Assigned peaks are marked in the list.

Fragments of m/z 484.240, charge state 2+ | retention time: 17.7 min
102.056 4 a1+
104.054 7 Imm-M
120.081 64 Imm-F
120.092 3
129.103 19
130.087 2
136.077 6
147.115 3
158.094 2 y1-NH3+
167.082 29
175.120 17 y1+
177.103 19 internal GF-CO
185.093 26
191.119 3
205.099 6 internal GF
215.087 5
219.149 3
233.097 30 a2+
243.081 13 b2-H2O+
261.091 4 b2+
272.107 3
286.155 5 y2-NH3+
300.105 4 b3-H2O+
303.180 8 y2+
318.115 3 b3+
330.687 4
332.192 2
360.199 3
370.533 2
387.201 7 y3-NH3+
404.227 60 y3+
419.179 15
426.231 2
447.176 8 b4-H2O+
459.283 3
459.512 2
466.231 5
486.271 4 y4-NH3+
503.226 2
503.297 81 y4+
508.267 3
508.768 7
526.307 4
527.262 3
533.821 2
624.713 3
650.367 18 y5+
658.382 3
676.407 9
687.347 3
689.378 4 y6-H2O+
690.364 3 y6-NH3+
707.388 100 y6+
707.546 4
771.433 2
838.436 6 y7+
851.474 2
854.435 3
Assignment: EMGFVTQR - 99%
Calculated mass: 966.4593 Da; Explained intensity: 71%; Bond coverage: 7 of 7; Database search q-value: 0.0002; Source protein: Glycosyl transferase (C3Y92_01145, A0A4P6HG49); Position in protein: 387-394

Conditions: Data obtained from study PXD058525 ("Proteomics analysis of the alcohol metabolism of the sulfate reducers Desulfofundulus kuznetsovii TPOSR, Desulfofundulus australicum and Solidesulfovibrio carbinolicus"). The sample: material: cells; genotype: wild type; treatment: electron donor: ethanol; dose: 20 mM; medium: sulfate basal medium with cobalt and vitamin B12; time: mid-exponential phase. The protease here was trypsin. MS instrument: Orbitrap Exploris 480 | fragmentation: HCD.